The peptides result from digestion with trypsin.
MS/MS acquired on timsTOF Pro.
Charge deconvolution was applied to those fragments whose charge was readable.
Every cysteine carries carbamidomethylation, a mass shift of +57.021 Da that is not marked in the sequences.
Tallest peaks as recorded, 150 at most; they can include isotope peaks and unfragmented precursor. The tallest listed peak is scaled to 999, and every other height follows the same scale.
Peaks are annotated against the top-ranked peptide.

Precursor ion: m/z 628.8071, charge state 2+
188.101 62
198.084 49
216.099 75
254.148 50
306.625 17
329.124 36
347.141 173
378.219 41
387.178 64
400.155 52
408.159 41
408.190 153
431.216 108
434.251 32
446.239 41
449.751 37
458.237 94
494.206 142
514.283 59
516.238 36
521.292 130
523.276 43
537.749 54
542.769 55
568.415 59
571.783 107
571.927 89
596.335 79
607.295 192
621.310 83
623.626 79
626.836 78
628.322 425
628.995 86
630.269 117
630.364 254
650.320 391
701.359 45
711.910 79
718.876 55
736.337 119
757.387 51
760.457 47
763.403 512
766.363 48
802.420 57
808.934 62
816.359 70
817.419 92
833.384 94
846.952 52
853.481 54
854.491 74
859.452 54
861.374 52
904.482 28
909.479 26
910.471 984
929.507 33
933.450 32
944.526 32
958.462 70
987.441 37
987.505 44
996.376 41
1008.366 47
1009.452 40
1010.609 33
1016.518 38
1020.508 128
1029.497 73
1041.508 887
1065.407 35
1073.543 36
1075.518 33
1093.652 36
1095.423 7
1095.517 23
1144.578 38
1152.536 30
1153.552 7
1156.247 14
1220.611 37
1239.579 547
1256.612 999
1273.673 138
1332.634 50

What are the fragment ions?
408.190 = y3+ +CTK, 650.320 = y5+ +EI, 763.403 = y6+ +L, 910.471 = y7+ +F, 1041.508 = y8+ +M, 571.783 = y9++ +T, 216.099 = b2+ +NT, 347.141 = b3+ +M, 494.206 = b4+ +F, 607.295 = b5+ +L, 736.337 = b6+ +E, 1009.452 = b8+ +IC, 198.084 = b2-H2O+, 329.124 = b3-H2O+, 188.101 = a2+, 1256.612 = p+

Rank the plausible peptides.
NTMFLEICTK [0.99]

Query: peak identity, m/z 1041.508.
The peak at m/z 1041.508 is y8+: the last 8 residues (MFLEICTK), charge 1+.

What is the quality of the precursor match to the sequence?
Calculated m/z 628.8043 implies an error of +4.4 ppm.

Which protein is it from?
Complement C3 (C3, P01027), residues 1382 to 1391.